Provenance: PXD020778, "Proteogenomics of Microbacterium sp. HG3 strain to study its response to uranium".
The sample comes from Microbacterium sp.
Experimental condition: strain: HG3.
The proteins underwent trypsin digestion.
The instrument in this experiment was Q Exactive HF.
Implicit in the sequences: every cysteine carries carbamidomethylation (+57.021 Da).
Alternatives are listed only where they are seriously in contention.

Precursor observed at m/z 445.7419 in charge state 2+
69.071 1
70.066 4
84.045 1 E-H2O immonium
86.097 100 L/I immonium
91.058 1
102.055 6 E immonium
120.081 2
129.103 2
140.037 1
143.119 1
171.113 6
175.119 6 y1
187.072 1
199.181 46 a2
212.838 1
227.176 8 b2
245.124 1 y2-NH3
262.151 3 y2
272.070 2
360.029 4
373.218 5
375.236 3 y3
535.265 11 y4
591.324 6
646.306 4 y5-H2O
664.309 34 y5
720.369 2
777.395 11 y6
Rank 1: LIECLSR (prob. 0.99)
Mods: only the fixed ones | Chemical formula: C37H67N11O12S | Calculated mass: 889.4691 Da | Precursor error: +0.1 ppm | Cleavages seen: 6 of 6 | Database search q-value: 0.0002 | Neutral mass: 889.469 Da | Order not shown by the fragments: none